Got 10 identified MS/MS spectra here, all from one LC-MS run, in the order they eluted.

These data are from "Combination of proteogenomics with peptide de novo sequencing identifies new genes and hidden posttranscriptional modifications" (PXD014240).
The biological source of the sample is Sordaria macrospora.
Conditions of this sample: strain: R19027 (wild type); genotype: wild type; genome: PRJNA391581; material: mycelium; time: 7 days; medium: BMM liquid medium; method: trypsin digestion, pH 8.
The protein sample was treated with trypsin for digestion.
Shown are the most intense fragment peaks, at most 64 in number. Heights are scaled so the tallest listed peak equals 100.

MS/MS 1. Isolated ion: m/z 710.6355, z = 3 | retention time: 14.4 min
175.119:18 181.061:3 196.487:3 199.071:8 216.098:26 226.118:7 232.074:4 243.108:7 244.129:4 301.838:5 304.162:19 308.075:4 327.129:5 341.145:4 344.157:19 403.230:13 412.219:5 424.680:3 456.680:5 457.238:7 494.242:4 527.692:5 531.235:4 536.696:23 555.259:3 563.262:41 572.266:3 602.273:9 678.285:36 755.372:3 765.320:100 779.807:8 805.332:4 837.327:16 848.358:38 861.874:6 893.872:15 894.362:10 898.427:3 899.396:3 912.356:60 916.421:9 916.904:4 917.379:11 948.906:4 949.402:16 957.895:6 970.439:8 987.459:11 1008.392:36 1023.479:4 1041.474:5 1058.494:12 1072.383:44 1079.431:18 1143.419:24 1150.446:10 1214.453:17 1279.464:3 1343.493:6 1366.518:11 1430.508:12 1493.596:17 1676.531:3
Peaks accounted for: 175.12 y1, 304.16 y2, 403.23 y3, 563.26 y4, 678.29 y5, 765.32 y6, 912.36 y7, 456.68 y7^2, 1072.38 y8, 536.70 y8^2, 1143.42 y9, 1214.45 y10, 1343.49 y11, 1430.51 y12, 779.81 y13^2, 837.33 y14^2, 893.87 y15^2, 957.90 y16^2, 216.10 b2, 344.16 b3, 457.24 b4, 572.27 b5, 916.42 b8, 987.46 b9, 494.24 b9^2, 1058.49 b10, 848.36 y7-64, 424.68 y7-64^2, 527.69 y8-18^2, 805.33 y14-64^2, 861.87 y15-64^2, 948.91 y16-18^2, 949.40 y16-17^2, 199.07 b2-17, 327.13 b3-17, 898.43 b8-18, 899.40 b8-17, 970.44 b9-17, 1041.47 b10-17, 232.07 int. AC(cam), 243.11 int. NQ, 244.13 int. DK, 308.08 int. C(cam)M(ox)
Match: TNQLDKSEAAC(cam)M(ox)SDC(cam)VER (confident, 99%)
Mass error: +1.1 ppm; Matched intensity: 80%

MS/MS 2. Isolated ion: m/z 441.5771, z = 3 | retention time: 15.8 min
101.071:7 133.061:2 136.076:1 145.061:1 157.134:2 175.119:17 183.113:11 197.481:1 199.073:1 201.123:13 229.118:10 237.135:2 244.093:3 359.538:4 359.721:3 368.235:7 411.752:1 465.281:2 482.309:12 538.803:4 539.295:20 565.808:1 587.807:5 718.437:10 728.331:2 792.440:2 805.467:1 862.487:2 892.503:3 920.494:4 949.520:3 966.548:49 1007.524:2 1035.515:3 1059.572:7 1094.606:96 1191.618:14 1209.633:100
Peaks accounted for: 175.12 y1, 482.31 y4, 368.24 y6^2, 411.75 y7^2, 966.55 y9, 1094.61 y10, 1209.63 y11, 229.12 b2, 1035.52 b10, 465.28 y4-17, 718.44 y6-17, 359.72 y6-17^2, 805.47 y7-17, 862.49 y8-17, 949.52 y9-17, 538.80 y10-18^2, 539.30 y10-17^2, 1191.62 y11-18, 201.12 a2, 1007.52 a10, 145.06 int. SG, 244.09 int. DQ, 101.07 imm Q
Match: LDQSGSPRPPIR (confident, 99%)
Mass error: -0.6 ppm; Matched intensity: 89%

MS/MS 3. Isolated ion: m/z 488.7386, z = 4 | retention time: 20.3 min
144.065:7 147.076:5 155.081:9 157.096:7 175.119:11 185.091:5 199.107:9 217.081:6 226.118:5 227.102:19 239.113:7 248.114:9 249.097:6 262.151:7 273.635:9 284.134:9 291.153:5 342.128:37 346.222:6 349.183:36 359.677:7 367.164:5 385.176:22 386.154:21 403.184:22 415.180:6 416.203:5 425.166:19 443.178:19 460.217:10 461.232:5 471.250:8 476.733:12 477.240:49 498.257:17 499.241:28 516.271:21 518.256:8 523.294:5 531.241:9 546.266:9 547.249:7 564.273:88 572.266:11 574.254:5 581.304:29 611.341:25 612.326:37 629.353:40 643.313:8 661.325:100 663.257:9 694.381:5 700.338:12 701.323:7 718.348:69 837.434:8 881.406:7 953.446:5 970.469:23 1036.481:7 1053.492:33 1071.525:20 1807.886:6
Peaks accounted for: 175.12 y1, 262.15 y2, 349.18 y3, 477.24 y4, 564.27 y5, 661.33 y6, 718.35 y7, 359.68 y7^2, 881.41 y8, 403.18 b3, 516.27 b4, 629.35 b5, 970.47 b8, 1071.53 b9, 460.22 y4-17, 546.27 y5-18, 547.25 y5-17, 273.64 y5-18^2, 643.31 y6-18, 700.34 y7-18, 701.32 y7-17, 248.11 b2-18, 249.10 b2-17, 385.18 b3-18, 386.15 b3-17, 498.26 b4-18, 499.24 b4-17, 611.34 b5-18, 612.33 b5-17, 837.43 b7-18, 953.45 b8-17, 476.73 b8-18^2, 155.08 int. GP, 157.10 int. PS-28, 185.09 int. PS, 199.11 int. PE-28, 217.08 int. DT, 227.10 int. PE, 342.13 int. PED, 443.18 int. PEDT, 663.26 int. PEDTYG
Match: QHHILPEDTYGPSQSSR (confident, 99%)
Mass error: +3.5 ppm; Matched intensity: 80%

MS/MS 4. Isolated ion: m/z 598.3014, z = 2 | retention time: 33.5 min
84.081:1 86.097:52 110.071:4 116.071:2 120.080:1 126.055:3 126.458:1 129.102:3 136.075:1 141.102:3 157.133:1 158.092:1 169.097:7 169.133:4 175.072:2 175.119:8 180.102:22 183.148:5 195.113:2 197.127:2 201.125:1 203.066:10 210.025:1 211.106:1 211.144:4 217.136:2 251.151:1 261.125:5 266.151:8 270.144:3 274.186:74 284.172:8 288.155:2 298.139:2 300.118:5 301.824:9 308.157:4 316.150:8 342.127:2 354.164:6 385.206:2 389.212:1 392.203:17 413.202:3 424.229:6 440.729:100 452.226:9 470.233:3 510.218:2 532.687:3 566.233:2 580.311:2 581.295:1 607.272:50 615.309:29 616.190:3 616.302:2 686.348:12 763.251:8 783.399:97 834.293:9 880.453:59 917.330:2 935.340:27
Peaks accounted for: 175.12 y1, 274.19 y2, 389.21 y3, 615.31 y5, 308.16 y5^2, 686.35 y6, 783.40 y7, 392.20 y7^2, 880.45 y8, 440.73 y8^2, 203.07 b2, 316.15 b3, 413.20 b4, 581.30 b6, 158.09 y1-17, 298.14 b3-18, 175.07 a2, 288.16 a3, 385.21 a4, 141.10 int. PA-28, 169.10 int. PA, 183.15 int. LP-28, 195.11 int. PP, 211.14 int. LP, 266.15 int. PPA, 342.13 int. PED, 510.22 int. PAPED, 607.27 int. PPAPED, 86.10 imm L/I
Match: SDLPPAPEDVR (confident, 99%)
Mass error: +0.2 ppm; Matched intensity: 78%

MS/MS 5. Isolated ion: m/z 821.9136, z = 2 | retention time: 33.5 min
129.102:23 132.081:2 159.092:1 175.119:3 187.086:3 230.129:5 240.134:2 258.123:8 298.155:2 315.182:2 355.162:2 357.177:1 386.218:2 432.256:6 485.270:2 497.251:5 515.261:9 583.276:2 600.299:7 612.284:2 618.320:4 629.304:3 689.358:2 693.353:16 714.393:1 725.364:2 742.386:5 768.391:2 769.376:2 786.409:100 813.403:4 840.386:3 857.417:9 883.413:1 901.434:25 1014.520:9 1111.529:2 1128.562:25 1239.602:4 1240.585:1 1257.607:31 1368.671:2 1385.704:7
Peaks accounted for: 175.12 y1, 432.26 y4, 618.32 y6, 689.36 y7, 786.41 y8, 901.43 y9, 1014.52 y10, 1128.56 y11, 1257.61 y12, 1385.70 y13, 693.35 y13^2, 258.12 b2, 386.22 b3, 515.26 b4, 629.30 b5, 742.39 b6, 857.42 b7, 769.38 y8-17, 1111.53 y11-17, 1239.60 y12-18, 1240.59 y12-17, 1368.67 y13-17, 497.25 b4-18, 725.36 b6-17, 840.39 b7-17, 230.13 a2, 714.39 a6, 813.40 prec-17^2, 315.18 int. WK, 355.16 int. PAGE, 357.18 int. ENL, 485.27 int. KENL, 159.09 imm W
Match: AWKENLDPAGESGIR (confident, 99%)
Mass error: +1.0 ppm; Matched intensity: 87%

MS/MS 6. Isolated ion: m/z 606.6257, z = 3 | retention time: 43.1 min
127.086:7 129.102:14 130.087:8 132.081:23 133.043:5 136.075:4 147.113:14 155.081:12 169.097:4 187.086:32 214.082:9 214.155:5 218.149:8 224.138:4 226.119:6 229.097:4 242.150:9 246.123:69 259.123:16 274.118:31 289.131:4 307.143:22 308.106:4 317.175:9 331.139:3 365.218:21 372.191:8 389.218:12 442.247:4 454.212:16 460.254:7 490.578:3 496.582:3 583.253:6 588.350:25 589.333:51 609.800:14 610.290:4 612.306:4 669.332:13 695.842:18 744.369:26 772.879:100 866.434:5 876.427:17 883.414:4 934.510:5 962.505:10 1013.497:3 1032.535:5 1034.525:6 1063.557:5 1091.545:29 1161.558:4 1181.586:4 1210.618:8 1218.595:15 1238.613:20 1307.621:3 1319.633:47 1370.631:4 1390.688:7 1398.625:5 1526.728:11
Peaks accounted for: 147.11 y1, 307.14 y2, 454.21 y3, 583.25 y4, 876.43 y7, 1032.54 y8, 1218.60 y10, 609.80 y10^2, 1319.63 y11, 1390.69 y12, 695.84 y12^2, 744.37 y13^2, 496.58 y13^3, 772.88 y14^2, 274.12 b2, 331.14 b3, 129.10 y1-18, 130.09 y1-17, 289.13 y2-18, 1526.73 y14-18, 246.12 a2, 127.09 int. GP-28, 155.08 int. GP, 169.10 int. PA, 226.12 int. GPA, 308.11 int. FC(cam), 612.31 int. PATGER, 133.04 imm C(cam)
Match: SWGPATGERPPVEFC(cam)K (confident, 99%)
Mass error: -0.8 ppm; Matched intensity: 56%

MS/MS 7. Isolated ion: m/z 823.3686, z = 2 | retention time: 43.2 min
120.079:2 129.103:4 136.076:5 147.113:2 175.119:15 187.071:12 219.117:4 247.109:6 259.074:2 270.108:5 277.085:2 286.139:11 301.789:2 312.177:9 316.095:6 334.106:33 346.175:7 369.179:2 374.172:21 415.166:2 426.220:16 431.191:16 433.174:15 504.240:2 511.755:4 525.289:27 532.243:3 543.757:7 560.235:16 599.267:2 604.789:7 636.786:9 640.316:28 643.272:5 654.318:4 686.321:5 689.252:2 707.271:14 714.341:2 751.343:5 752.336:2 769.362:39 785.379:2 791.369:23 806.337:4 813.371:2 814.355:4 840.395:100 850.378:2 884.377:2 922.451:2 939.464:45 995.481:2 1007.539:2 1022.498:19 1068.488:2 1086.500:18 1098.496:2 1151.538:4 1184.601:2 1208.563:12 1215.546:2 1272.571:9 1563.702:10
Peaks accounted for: 175.12 y1, 312.18 y2, 426.22 y3, 525.29 y4, 640.32 y5, 769.36 y6, 840.40 y7, 939.46 y8, 1086.50 y9, 543.76 y9^2, 1215.55 y10, 1272.57 y11, 636.79 y11^2, 686.32 y12^2, 374.17 b3, 431.19 b4, 560.24 b5, 707.27 b6, 806.34 b7, 751.34 y6-18, 752.34 y6-17, 1022.50 y9-64, 1068.49 y9-18, 511.76 y9-64^2, 1151.54 y10-64, 599.27 y10-18^2, 1208.56 y11-64, 604.79 y11-64^2, 654.32 y12-64^2, 643.27 b6-64, 247.11 a2, 346.18 a3, 532.24 a5, 791.37 prec-64^2, 814.36 prec-18^2, 187.07 int. GE, 259.07 int. EM(ox)-18, 277.09 int. EM(ox), 286.14 int. VGE, 316.10 int. GEM(ox)-18, 334.11 int. GEM(ox), 433.17 int. VGEM(ox), 136.08 imm Y
Match: (pyro)-QYVGEM(ox)VAEDVNHR (confident, 99%)
Mass error: +1.5 ppm; Matched intensity: 92%

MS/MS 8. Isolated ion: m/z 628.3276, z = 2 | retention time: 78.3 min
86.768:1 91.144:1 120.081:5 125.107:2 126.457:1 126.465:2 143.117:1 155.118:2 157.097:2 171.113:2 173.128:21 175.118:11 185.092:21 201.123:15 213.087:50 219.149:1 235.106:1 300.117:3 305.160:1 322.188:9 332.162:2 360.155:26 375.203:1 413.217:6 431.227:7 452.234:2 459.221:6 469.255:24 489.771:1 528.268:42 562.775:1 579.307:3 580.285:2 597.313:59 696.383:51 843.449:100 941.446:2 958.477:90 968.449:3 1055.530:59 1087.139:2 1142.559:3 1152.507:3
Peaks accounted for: 175.12 y1, 322.19 y2, 469.26 y3, 597.31 y4, 696.38 y5, 843.45 y6, 958.48 y7, 1055.53 y8, 528.27 y8^2, 1142.56 y9, 201.12 b2, 305.16 y2-17, 579.31 y4-18, 580.29 y4-17, 941.45 y7-17, 562.78 y9-18^2, 173.13 a2, 157.10 int. SP-28, 185.09 int. SP, 213.09 int. PD, 300.12 int. SPD, 360.16 int. PDF, 375.20 int. FVQ, 459.22 int. PDFV, 120.08 imm F
Match: LSPDFVQFFR (confident, 99%)
Mass error: +0.7 ppm; Matched intensity: 94%

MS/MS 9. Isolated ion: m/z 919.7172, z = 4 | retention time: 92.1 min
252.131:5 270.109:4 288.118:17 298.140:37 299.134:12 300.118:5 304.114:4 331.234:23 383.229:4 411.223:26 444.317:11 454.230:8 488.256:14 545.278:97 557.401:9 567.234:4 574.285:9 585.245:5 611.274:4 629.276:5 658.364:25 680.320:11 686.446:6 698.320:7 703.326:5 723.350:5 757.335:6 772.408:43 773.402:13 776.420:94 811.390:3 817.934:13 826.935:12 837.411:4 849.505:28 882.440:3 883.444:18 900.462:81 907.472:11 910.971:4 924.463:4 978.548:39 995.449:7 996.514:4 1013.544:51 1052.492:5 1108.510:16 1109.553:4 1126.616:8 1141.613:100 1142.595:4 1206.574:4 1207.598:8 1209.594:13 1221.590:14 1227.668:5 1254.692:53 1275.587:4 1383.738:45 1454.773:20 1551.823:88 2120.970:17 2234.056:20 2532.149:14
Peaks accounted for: 488.26 y5, 545.28 y6, 658.36 y7, 772.41 y8, 900.46 y9, 1013.54 y10, 1126.62 y11, 1227.67 y12, 883.44 y25^3, 304.11 b3, 629.28 b6, 757.34 b7, 2120.97 b20, 2234.06 b21, 1275.59 b24^2, 996.51 y10-17, 611.27 b6-18, 995.45 b19-18^2, 1052.49 b20-17^2, 300.12 int. SPD, 454.23 int. PDLQ
Match: SESPDLQGTINNAM(ox)EHLGPLISQTLIQNIGGNAAR (fairly confident, 90%)
Mass error: +2.0 ppm; Matched intensity: 35%

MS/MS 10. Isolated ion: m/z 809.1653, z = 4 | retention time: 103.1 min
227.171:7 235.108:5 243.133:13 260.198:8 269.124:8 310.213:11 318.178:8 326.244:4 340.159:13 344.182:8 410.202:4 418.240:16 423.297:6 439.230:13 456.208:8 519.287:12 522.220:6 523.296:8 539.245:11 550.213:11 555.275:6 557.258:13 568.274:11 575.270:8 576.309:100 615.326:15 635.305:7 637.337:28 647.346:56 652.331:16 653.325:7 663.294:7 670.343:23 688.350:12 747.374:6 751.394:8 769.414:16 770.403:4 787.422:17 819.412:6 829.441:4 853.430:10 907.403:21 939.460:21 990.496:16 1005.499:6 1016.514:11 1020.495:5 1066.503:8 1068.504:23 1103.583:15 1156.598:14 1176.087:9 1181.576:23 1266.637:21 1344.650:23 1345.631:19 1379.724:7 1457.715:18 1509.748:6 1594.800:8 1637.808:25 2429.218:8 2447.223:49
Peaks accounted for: 418.24 y4, 519.29 y5, 576.31 y6, 647.35 y7, 939.46 y9, 1068.50 y10, 1181.58 y11, 1344.65 y12, 1457.72 y13, 1594.80 y14, 670.34 y18^3, 2447.22 y24, 344.18 b3, 575.27 b6, 688.35 b7, 787.42 b8, 2429.22 y24-18, 557.26 b6-18, 769.41 b8-18, 235.11 int. YA, 243.13 int. LE, 269.12 int. PGGG, 310.21 int. IVP, 340.16 int. PGGGA, 439.23 int. PGGGAV
Match: TLESGSIVPGGGAVETALHIYLEEYAGTVGSR (fairly confident, 90%)
Mass error: +2.1 ppm; Matched intensity: 56%